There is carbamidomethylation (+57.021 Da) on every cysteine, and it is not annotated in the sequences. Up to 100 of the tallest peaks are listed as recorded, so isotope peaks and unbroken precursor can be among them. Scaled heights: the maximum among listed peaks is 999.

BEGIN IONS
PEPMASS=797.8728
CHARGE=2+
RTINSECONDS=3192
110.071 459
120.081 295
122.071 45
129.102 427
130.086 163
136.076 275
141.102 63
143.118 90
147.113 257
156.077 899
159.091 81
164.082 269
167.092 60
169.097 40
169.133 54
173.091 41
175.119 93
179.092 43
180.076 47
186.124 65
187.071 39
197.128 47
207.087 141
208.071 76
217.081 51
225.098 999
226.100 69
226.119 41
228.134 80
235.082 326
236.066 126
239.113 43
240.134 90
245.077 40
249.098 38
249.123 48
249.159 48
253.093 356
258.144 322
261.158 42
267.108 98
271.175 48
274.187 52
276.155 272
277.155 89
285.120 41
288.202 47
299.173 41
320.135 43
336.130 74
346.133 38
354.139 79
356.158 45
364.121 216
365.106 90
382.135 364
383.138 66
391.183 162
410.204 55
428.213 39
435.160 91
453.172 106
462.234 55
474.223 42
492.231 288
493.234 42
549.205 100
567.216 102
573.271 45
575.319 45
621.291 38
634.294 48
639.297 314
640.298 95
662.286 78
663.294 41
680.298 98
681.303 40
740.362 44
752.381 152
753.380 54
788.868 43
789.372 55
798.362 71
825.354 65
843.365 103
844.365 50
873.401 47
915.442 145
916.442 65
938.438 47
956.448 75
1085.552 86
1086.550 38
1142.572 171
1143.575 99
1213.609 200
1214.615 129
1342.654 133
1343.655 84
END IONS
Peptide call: N(deam)HEAGGIYLFTDEK
Confidence: very strong
Molecular formula: C71H103N17O25; Mass error: -0.0 ppm; Protein: Putative monooxygenase YdhR (ydhR, P0ACX3); Residues: 47-60
Matched peaks: imm. H at 110.071, imm. F at 120.081, y1-H2O at 129.102, y1-NH3 at 130.086, imm. Y at 136.076, y1 at 147.113, int. TD at 217.081, a2 at 225.098, a2+i at 226.100, int. GGI at 228.134, b2-H2O at 235.082, b2-NH3 at 236.066, int. HE-CO at 239.113, int. DE at 245.077, int. HE-H2O at 249.098, int. FT at 249.123, int. IY-CO at 249.159, b2 at 253.093, y2-H2O at 258.144, int. LF at 261.158, int. HE at 267.108, y2 at 276.155, int. IY at 277.155, int. AGGI at 299.173, a3 at 354.139, b3-H2O at 364.121, b3-NH3 at 365.106, b3 at 382.135, b3+i at 383.138, y3 at 391.183, b4-H2O at 435.160, b4 at 453.172, y4-H2O at 474.223, y4 at 492.231, y4+i at 493.234, b6-H2O at 549.205, b6 at 567.216, y5-H2O at 621.291, y5 at 639.297, y5+i at 640.298, b7-H2O at 662.286, b7-H2O+i at 663.294, b7 at 680.298, b7+i at 681.303, y13^2 at 740.362, y6 at 752.381, y6+i at 753.380, prec-H2O^2 at 788.868, prec-H2O^2+i at 789.372, b8-H2O at 825.354, b8 at 843.365, b8+i at 844.365, y7 at 915.442, y7+i at 916.442, b9-H2O at 938.438, b9 at 956.448, y9 at 1085.552, y9+i at 1086.550, y10 at 1142.572, y10+i at 1143.575, y11 at 1213.609, y11+i at 1214.615, y12 at 1342.654, y12+i at 1343.655

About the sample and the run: Biological source: Escherichia coli. Protein cleavage by trypsin. Spectra from Q Exactive, fragmentation method HCD.